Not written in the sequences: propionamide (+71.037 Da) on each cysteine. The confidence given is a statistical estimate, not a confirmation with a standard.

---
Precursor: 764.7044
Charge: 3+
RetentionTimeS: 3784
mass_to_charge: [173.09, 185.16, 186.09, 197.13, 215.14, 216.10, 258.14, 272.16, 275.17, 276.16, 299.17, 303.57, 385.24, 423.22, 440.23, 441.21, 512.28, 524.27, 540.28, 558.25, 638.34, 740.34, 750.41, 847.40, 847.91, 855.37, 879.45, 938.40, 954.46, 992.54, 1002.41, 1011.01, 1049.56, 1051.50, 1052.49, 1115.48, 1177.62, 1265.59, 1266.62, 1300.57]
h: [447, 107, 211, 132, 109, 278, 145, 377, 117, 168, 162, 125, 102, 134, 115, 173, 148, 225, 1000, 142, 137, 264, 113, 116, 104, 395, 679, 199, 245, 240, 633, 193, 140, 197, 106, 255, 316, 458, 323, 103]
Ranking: {"TTTHVPLELGQIM(ox)DSETFEK": "99%"}
Precursor error: -3.4 ppm; Explained intensity: 65%; Bonds covered: 13 of 19; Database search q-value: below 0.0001; Protein match: CAAX prenyl protease (ZMPSTE24, E1BMF2); Position in protein: 45-64; Observed mass: 2291.091 Da
Peak annotations: 186.09 -> GQ internal, 197.13 -> VP internal, 258.14 -> y2-H2O+, 276.16 -> y2+, 299.17 -> LGQ internal, 423.22 -> y3+, 440.23 -> b8++, 441.21 -> b4+, 512.28 -> a5+, 524.27 -> y4+, 540.28 -> b5+, 558.25 -> y9++, 638.34 -> PLELGQ internal, 740.34 -> y6+, 750.41 -> b7+, 855.37 -> y7+, 879.45 -> b8+, 938.40 -> y8-CH4SO+, 992.54 -> b9+, 1002.41 -> y8+, 1049.56 -> b10+, 1115.48 -> y9+, 1177.62 -> b11+, 1300.57 -> y11+

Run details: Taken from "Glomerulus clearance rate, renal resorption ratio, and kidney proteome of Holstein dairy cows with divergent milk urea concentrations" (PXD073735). In terms of species, the sample is from Bos taurus. Sample conditions: strain: German Holstein; material: kidney cortex and medulla; medium: total mixed ration, 15% crude protein. The digest was prepared with trypsin. Instrument of acquisition: Q Exactive HF.